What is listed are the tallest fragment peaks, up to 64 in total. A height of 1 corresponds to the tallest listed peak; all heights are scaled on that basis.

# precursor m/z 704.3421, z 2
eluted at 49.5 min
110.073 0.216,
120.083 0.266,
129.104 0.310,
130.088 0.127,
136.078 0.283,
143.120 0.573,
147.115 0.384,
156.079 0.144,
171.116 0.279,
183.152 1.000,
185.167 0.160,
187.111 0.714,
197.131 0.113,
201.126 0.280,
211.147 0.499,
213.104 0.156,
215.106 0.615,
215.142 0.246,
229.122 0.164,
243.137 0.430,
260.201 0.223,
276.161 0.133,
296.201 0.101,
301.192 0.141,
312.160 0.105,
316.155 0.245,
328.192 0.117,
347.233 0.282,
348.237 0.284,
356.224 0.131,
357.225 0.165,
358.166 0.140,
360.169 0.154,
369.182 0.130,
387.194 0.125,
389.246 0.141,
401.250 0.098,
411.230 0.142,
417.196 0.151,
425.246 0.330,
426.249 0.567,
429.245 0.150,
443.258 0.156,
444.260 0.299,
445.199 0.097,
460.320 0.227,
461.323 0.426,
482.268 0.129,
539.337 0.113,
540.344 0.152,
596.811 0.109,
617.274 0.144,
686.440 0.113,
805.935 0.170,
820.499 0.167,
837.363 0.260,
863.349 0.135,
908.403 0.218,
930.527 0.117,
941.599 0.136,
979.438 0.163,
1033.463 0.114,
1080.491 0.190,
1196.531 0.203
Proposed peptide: DVITAAGYGEAFGH (firm)
Mods: none
Precursor error: +16.3 ppm
Bond coverage: 9 of 13
Measured neutral mass: 1406.670 Da
Order taken from the database: D1-V2, G7-Y8, G9-A11
Fragment ions:
156.079 y1
213.104 y2
360.169 y3
617.274 y6
837.363 y8
908.403 y9
979.438 y10
1080.491 y11
215.106 b2
328.192 b3
429.245 b4
411.230 b4-H2O
482.268 b5-H2O
187.111 a2
110.073 imm(H)
120.083 imm(F)
136.078 imm(Y)

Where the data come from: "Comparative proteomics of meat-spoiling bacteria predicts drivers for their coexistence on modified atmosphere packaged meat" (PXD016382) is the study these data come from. Sample conditions: material: bacterial cells; medium: meat simulation medium; time: exponential growth phase. Enzymatic digestion was performed using trypsin. The fragmentation method was HCD, and the measurements were made on Q Exactive HF-X.